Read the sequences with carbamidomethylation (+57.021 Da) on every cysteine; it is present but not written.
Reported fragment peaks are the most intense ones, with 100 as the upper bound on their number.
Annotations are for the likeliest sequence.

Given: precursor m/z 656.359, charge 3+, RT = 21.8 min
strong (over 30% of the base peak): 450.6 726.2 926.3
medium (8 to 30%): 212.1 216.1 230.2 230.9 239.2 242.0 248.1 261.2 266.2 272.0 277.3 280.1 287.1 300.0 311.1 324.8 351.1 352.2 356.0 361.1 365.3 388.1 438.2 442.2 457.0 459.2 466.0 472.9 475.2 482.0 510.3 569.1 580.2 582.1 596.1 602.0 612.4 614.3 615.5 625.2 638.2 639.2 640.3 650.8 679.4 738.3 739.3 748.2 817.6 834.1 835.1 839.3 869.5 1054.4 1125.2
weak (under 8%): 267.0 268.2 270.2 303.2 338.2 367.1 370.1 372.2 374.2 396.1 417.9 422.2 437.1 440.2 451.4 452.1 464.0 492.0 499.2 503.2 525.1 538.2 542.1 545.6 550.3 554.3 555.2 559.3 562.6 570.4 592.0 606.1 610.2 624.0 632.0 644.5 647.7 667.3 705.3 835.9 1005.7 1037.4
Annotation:
ion	m/z
y14^2+	748.2
y9^2+	510.3
y3	361.1
y11^2+	615.5
y2	248.1
b3 or y2-H2O	230.2
b9	738.3
y17^3+	580.2
y17^2+	869.5
b3-H2O	212.1
y13^2+	679.4
b5	374.2
y6	705.3
b7	610.2
b12^2+	503.2
b8	667.3
b14^2+	632.0
Likeliest peptide: AGTSGVHGAPLGKEESKLTK (high)
Molecular formula: C84H143N25O29; Monoisotopic mass: 1966.0484 Da; Explained intensity: 18%; From protein: Transketolase (tkt, P45694); Precursor neutral mass: 1966.055 Da; Order taken from the database: A1-T3, S4-G5, P10-L11, K13-E14, E15-K17, T19-K20

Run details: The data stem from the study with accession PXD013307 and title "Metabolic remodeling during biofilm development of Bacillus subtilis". The origin of the sample is Bacillus subtilis subsp. subtilis NCIB 3610 = ATCC 6051 = DSM 10. Experimental condition: strain: NCIB 3610; material: pellicle biofilm cells; time: 28 h. The peptides result from digestion with trypsin. The peptide ions were fragmented by HCD. Fragments were measured at unit resolution, so match them within 0.5 m/z.